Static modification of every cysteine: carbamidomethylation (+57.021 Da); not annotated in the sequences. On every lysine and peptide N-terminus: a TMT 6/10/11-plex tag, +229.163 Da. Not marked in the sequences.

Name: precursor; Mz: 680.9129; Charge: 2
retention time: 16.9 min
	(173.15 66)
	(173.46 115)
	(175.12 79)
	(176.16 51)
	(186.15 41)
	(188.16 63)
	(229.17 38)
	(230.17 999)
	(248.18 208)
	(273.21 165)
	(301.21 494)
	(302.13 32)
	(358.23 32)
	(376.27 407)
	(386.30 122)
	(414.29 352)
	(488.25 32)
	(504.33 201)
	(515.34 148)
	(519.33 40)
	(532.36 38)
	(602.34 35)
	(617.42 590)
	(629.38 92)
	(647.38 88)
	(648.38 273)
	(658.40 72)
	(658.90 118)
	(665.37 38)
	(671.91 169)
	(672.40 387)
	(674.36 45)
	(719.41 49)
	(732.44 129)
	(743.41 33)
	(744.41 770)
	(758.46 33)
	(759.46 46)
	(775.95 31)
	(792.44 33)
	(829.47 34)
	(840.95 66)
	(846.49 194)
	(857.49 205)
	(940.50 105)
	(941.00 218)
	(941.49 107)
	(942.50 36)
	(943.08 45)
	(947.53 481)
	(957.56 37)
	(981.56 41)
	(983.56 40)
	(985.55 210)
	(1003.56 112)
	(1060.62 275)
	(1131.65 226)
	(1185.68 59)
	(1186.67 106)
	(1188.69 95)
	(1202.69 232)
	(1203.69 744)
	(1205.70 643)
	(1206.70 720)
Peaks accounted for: 376.27 y(1); 504.33 y(2); 617.42 y(3); 732.44 y(4); 846.49 y(5); 947.53 y(6); 1060.62 y(7); 301.21 b(1); 414.29 b(2); 515.34 b(3); 629.38 b(4); 744.41 b(5); 857.49 b(6); 985.55 b(7); 829.47 y(5)-17; 273.21 a(1); 386.30 a(2); 957.56 a(7); 671.91 prec-18(2+); 672.40 prec-17(2+); 230.17 intact tag
Candidates, best first:
#1 AITNDLQK [0.99]
Theoretical neutral mass: 1359.8128 Da; Error: -1.1 ppm; Bond coverage: 7 of 7; From protein: Uncharacterized protein (CTHT_0062650, G0SE67); Residues: 112-119; Species: Chaetomium thermophilum; Observed mass: 1359.811 Da; Order not shown by the fragments: none

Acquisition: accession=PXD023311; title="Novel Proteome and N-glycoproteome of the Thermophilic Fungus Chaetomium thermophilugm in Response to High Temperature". Derived from Thermochaetoides thermophila. The sample: strain: CGMCC 3.17990; material: mycelium; medium: CCM medium; time: 3 days growth; temperature: 30, 50 and 55 °C mixed in one TMT set; fraction: 4. The proteins underwent trypsin digestion. Spectra were recorded on Q Exactive Plus using HCD fragmentation.